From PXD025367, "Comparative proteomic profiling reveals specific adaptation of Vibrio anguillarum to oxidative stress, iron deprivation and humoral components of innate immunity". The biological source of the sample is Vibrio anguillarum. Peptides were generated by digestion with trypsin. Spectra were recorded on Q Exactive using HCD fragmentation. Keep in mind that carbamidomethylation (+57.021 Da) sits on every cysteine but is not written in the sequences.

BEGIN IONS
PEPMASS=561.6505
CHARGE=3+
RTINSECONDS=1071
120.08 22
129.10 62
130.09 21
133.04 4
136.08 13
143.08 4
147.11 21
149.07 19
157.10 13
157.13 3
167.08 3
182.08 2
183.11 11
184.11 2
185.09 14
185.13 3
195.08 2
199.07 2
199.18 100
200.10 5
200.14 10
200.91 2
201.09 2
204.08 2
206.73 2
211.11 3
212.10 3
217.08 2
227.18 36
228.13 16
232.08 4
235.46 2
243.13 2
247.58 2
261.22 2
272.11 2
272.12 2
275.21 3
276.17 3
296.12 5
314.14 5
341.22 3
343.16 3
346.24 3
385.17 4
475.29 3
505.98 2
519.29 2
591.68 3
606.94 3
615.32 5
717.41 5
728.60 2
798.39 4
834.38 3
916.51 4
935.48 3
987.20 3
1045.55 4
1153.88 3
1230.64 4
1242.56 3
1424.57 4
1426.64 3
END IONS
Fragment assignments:
ion	m/z
y1-H2O	129.10
y1-NH3	130.09
y1	147.11
internal-PS-CO	157.10
internal-PS-H2O	167.08
internal-NP-CO	184.11
internal-PS	185.09
internal-SE-H2O	199.07
a2	199.18
internal-AQ	200.10
internal-AK	200.14
internal-EA	201.09
internal-NP	212.10
internal-SE	217.08
b2	227.18
internal-IN	228.13
internal-LE	243.13
y2	275.21
internal-PSE-H2O	296.12
internal-PSE	314.14
internal-IIN	341.22
y3	346.24
internal-PSEA	385.17
y4	475.29
y11 2+	615.32
y6	717.41
y8	916.51
y9	1045.55
Match: IIINPSEAQLEEAKK
Certainty: 0.99
Molecular formula: C74H127N19O25; Share of listed intensity explained: 70%; Bonds covered: 9 of 14; Protein's organism: Vibrio anguillarum; Order taken from the database: I3-N4, P5-S6, A8-Q9, L10-E11